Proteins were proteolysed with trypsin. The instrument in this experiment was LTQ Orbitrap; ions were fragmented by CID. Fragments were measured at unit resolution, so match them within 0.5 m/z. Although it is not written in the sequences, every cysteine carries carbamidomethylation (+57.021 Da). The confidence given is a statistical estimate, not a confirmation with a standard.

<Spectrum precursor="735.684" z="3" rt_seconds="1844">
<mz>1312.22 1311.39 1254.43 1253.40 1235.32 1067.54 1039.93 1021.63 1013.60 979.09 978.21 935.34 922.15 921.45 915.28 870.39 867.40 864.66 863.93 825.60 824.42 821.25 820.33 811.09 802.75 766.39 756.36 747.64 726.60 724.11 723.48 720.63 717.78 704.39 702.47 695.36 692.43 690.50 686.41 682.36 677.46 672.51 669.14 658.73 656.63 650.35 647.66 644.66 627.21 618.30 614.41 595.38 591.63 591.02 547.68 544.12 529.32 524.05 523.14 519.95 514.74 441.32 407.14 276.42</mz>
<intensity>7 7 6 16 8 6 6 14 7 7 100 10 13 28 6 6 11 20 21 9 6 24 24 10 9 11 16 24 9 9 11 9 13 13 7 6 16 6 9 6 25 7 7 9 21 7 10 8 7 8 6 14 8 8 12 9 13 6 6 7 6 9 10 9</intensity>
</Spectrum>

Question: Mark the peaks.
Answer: 650.35 [y6], 824.42 [y8], 1067.54 [y10], 656.63 [y12²⁺], 720.63 [y13²⁺], 756.36 [y14²⁺], 820.33 [y15²⁺], 863.93 [y16²⁺], 921.45 [y17²⁺], 978.21 [y18²⁺], 695.36 [b6], 766.39 [b7], 1253.40 [b11], 627.21 [b11²⁺], 618.30 [b11-H2O²⁺], 682.36 [b12-H2O²⁺], 1254.43 [b11 isotope]

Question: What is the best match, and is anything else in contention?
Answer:
- YSLDSEAKPFDQSSEGAFVK (confidence 0.99)

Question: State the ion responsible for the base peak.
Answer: m/z 978.21, ion y18²⁺, the last 18 residues (LDSEAKPFDQSSEGAFVK), charge 2+.

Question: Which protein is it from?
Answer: Lipoprotein (C8U37_12227, A0A2T5IC83), residues 54 to 73.

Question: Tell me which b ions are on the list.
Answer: b6, b7 and b11.

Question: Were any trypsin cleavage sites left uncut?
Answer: None were missed.